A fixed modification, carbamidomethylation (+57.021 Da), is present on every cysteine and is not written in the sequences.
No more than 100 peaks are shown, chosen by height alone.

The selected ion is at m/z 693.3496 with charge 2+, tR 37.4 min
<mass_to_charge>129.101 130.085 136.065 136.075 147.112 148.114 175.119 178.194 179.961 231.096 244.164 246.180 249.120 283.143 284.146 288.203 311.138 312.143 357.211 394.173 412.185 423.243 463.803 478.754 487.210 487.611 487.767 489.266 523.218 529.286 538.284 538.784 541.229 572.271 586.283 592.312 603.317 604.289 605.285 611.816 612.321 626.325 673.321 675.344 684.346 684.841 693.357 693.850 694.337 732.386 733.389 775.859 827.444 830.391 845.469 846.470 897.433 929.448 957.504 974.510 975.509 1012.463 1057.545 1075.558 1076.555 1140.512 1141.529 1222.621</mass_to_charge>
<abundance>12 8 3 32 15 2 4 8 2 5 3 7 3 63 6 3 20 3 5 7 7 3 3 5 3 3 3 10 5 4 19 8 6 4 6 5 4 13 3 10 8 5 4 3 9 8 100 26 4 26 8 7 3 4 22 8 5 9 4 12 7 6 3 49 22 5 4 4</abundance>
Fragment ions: 147.112 y1 +K, 246.180 y2 +V, 489.266 y4 +DQ, 604.289 y5 +D, 732.386 y6 +K, 845.469 y7 +L, 423.243 y7^2, 974.510 y8 +E, 1075.558 y9 +T, 538.284 y9^2, 1222.621 y10 +F, 611.816 y10^2, 311.138 b2 +YF, 412.185 b3 +T, 541.229 b4 +E, 897.433 b7 +LKD, 1012.463 b8 +D, 1140.512 b9 +Q, 129.101 y1-H2O, 130.085 y1-NH3, 357.211 y3-NH3, 586.283 y5-H2O, 478.754 y8-H2O^2, 1057.545 y9-H2O, 394.173 b3-H2O, 523.218 b4-H2O, 283.143 a2, 684.346 p-H2O^2, 231.096 internal-TE, 249.120 internal-FT, 487.210 internal-KDDQ, 136.075 imm(Y), 148.114 y1 M+1, 284.146 a2 M+1, 312.143 b2 M+1, 538.784 y9^2 M+1, 612.321 y10^2 M+1, 733.389 y6 M+1, 846.470 y7 M+1, 975.509 y8 M+1, 1076.555 y9 M+1
Top candidate: YFTELKDDQVK
Confidence in the match: 99%
Backbone bonds with an ion: 10 of 10 | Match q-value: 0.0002 | Species: Homo sapiens | Order taken from the database: none

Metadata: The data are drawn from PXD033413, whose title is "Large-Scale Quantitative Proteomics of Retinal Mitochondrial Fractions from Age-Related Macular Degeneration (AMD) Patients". Organism: Homo sapiens. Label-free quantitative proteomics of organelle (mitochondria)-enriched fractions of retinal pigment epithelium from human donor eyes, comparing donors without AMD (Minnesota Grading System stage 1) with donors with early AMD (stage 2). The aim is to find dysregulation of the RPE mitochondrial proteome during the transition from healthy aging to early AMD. Conditions of this sample: material: retinal pigment epithelium, organelle-enriched fraction; clinical group: early AMD (Minnesota Grading System stage 2). The digest was prepared with trypsin. Spectra from Orbitrap Fusion Lumos.